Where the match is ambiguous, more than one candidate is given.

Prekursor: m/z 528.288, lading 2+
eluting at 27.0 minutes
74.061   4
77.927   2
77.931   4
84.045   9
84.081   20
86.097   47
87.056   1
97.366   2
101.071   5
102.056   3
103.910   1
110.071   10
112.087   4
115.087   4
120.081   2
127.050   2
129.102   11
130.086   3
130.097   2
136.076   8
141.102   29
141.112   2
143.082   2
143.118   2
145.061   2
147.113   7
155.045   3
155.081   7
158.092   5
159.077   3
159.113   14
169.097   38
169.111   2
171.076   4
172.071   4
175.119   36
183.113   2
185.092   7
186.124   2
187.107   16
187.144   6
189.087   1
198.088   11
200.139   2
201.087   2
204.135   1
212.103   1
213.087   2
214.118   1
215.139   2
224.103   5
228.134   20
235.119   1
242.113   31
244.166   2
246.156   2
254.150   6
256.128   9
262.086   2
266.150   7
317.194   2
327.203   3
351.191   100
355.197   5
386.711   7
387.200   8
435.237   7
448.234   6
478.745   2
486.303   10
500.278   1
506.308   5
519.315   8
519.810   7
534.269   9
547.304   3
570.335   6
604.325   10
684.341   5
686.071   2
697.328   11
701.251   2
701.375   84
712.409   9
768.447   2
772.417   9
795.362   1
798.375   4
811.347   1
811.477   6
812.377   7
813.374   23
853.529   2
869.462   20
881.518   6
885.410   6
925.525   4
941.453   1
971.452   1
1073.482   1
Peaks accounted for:
- y_1 +R, 175.119
- y_2 +A, 246.156
- y_3 +A, 317.194
- y_4 +M, 448.234
- y_5 +V, 547.304
- y_6 +G, 604.325
- y_7 +P, 701.375
- y_7^2, 351.191
- y_8 +A, 772.417
- y_8^2, 386.711
- y_9 +P, 869.462
- y_9^2, 435.237
- b_2 +VS, 187.107
- b_4 +PA, 355.197
- y_1-NH3, 158.092
- b_2-H2O, 169.097
- b_3-H2O, 266.150
- a_2, 159.113
- a_4, 327.203
- internal-AA-CO, 115.087
- internal-AA, 143.082
- internal-PG, 155.081
- internal-SP, 185.092
- internal-PGV, 254.150
- internal-SPA, 256.128
- imm R-NH3, 112.087
Assignment: VSPAPGVMAAR
Match confidence: firm
Calculated monoisotopic mass: 1054.5593 Da | Matched intensity: 48% | Protein match: Transcription-repair-coupling factor (mfd, A1B8N3) | Organism: Paracoccus denitrificans | Order not fixed by the main ion series: V1-S2

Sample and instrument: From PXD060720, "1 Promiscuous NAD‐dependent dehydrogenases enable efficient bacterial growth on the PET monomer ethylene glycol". Species sampled: Paracoccus denitrificans SD1. The sample: material: cells. Cleavage enzyme: trypsin. MS2 spectra: HCD, acquired on Orbitrap Exploris 480.